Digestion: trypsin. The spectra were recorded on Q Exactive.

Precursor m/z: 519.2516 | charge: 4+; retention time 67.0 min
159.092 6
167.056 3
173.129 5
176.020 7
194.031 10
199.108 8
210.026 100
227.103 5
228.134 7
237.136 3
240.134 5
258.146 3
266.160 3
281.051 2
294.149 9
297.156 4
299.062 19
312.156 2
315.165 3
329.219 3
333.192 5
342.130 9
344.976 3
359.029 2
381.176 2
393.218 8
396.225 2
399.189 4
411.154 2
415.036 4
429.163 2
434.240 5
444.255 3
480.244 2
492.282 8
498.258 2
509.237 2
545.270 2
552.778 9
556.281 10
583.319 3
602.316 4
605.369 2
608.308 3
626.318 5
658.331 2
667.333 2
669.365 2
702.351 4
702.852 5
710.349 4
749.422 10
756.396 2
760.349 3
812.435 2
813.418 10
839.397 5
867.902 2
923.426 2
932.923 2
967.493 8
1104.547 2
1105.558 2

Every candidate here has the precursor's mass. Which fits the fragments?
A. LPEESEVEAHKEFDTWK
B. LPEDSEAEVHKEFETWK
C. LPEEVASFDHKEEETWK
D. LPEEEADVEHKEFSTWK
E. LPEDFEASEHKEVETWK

Option B.

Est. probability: 0.99
Marked peaks:
m/z 159.092: Imm-W
m/z 333.192: y2
m/z 434.240: y3
m/z 545.270: y4-H2O
m/z 552.778: y8²⁺
m/z 602.316: y9²⁺
m/z 702.351: y11²⁺
m/z 702.852: y11²⁺ iso1
m/z 710.349: y5
m/z 839.397: y6
m/z 867.902: y14²⁺
m/z 923.426: y15-H2O²⁺
m/z 967.493: y7
m/z 1104.547: y8
m/z 1105.558: y8 iso1